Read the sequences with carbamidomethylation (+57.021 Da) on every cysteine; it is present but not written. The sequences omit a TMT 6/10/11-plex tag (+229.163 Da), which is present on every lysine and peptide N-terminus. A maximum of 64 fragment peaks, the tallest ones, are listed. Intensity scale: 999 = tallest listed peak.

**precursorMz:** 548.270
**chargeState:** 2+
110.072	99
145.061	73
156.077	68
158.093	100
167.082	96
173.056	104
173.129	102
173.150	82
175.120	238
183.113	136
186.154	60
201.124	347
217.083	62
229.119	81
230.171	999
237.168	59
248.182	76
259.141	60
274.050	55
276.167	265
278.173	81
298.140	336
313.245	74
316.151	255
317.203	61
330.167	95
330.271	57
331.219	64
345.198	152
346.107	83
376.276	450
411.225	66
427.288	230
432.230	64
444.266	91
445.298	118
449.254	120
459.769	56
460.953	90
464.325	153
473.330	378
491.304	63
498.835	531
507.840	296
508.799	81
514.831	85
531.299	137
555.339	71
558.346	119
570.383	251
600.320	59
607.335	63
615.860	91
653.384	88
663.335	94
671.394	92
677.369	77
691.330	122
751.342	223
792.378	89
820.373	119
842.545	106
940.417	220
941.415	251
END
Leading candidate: N[Deamidated]VSCETR (secure)
Calculated monoisotopic mass: 1094.5229 Da
Intensity explained: 29%
Bonds covered: 6 of 6
From protein: Oncostatin-M-specific receptor subunit beta (Osmr, O70458)
Interpreted peaks:
158.093 → y(1)-NH3+
175.120 → y(1)+
230.171 → cleaved tag
259.141 → y(2)-NH3+
276.167 → y(2)+
317.203 → a(1)+
345.198 → b(1)+
444.266 → b(2)+
531.299 → b(3)+
663.335 → a(4)+
691.330 → b(4)+
751.342 → y(6)+
792.378 → a(5)+
820.373 → b(5)+

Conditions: Derived from Mus musculus. Sample conditions: strain: C57BL/6J; material: pancreatic islets.